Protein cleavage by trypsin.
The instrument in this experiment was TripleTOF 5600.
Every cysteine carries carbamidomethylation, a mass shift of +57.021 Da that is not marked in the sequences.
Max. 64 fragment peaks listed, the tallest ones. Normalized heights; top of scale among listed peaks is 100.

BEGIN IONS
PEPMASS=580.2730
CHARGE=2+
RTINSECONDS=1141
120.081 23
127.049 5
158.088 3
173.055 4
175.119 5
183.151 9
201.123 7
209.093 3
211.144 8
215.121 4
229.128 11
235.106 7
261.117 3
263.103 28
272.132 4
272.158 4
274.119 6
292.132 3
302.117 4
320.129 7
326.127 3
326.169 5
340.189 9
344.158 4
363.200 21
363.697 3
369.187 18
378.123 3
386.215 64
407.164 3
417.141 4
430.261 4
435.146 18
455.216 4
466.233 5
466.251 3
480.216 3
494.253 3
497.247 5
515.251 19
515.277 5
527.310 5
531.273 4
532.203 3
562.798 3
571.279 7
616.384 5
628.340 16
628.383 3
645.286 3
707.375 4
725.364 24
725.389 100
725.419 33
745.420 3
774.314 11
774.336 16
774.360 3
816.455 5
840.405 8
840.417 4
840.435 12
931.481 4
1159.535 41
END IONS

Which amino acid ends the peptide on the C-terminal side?
R (arginine).

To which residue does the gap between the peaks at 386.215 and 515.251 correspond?
The distance between the peaks is 129.036, which fits the residue mass of glutamate (E), 129.043.

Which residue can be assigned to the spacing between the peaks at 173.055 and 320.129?
The observed gap, 147.074, agrees with the residue mass of phenylalanine (F), 147.068.

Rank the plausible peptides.
GDFDPLEPGGR
Estimated confidence: 99%

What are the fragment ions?
725.389 = y7, 386.215 = y4, 1159.535 = parent, 263.103 = int. DF, 120.081 = imm F, 363.200 = y7++, 515.251 = y5, 435.146 = b4, 369.187 = y4-NH3, 628.340 = y6, 774.336 = b7, 183.151 = int. PL-CO, 340.189 = int. PLE, 211.144 = int. PL, 235.106 = int. DF-CO, 320.129 = b3, 326.169 = int. DPL, 175.119 = y1, 497.247 = y5-H2O, 417.141 = b4-H2O, 707.375 = y7-H2O, 840.417 = y8, 173.055 = b2, 302.117 = b3-H2O, 272.132 = y3-NH3, 455.216 = int. DPLE, 532.203 = b5, 292.132 = a3, 378.123 = int. DFD, 645.286 = b6, 363.697 = y7++ 13C, 494.253 = y9++, 158.088 = y1-NH3